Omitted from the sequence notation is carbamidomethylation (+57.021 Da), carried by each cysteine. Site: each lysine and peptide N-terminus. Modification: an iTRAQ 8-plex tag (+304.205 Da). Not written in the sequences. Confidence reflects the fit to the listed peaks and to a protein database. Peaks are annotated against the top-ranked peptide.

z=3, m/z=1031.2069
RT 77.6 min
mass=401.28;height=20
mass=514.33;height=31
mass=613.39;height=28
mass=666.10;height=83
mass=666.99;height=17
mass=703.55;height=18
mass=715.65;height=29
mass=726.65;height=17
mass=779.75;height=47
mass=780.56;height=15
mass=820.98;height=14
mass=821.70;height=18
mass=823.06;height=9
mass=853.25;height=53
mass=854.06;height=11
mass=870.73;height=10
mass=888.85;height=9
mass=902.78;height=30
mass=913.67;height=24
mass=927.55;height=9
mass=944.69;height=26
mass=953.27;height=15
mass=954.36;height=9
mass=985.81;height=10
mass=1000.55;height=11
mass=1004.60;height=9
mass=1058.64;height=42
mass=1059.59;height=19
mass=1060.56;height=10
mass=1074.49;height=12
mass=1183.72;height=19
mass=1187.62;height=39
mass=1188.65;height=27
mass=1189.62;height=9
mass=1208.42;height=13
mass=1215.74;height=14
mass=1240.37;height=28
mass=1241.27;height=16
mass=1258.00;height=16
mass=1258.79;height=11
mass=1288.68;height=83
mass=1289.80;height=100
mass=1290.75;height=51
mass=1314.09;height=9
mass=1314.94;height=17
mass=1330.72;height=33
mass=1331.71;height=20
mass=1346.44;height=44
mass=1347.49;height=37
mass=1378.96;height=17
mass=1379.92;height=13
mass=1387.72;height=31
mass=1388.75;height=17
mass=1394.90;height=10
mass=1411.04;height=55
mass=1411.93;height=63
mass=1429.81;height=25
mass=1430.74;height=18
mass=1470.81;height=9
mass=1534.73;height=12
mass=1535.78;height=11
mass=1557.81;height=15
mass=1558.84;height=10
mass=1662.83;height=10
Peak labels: 401.28 (y3) | 514.33 (y4) | 613.39 (y5) | 1058.64 (y8) | 1187.62 (y9) | 1288.68 (y10) | 1387.72 (y11) | 1534.73 (y12) | 1662.83 (y13) | 703.55 (b3) | 913.67 (b5) | 1000.55 (b6) | 1215.74 (b8) | 1330.72 (b9) | 666.10 (b9^2) | 1429.81 (b10) | 715.65 (b10^2) | 1557.81 (b11) | 779.75 (b11^2) | 853.25 (b12^2) | 902.78 (b13^2) | 953.27 (b14^2) | 1074.49 (b16^2) | 1183.72 (b17^2) | 1240.37 (b18^2) | 1289.80 (b19^2) | 1346.44 (b20^2) | 1411.04 (b21^2) | 927.55 (y7-17) | 823.06 (y13-18^2) | 944.69 (y7 or b14-17^2) | 1059.59 (y8 isotope) | 1188.65 (y9 isotope) | 1331.71 (b9 isotope) | 1388.75 (y11 isotope) | 1430.74 (b10 isotope) | 1535.78 (y12 isotope) | 1558.84 (b11 isotope)
Possible sequences:
1. LREPLSSQDVQM(ox)VTENW(diox)LVLEPR, 90%
Mods: oxidation on M12 and dioxidation on W17 | Matched intensity: 72% | Bond coverage: 17 of 22 | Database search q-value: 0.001 | Precursor neutral mass: 3090.599 Da

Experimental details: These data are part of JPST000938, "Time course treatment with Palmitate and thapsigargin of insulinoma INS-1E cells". The sample under study is from Rattus rattus. Sample details: material: INS-1E insulinoma cells; strain: INS-1E. Digested with trypsin. Run on LTQ Orbitrap Velos, fragmented with CID. Fragment m/z values are accurate only to about 0.5.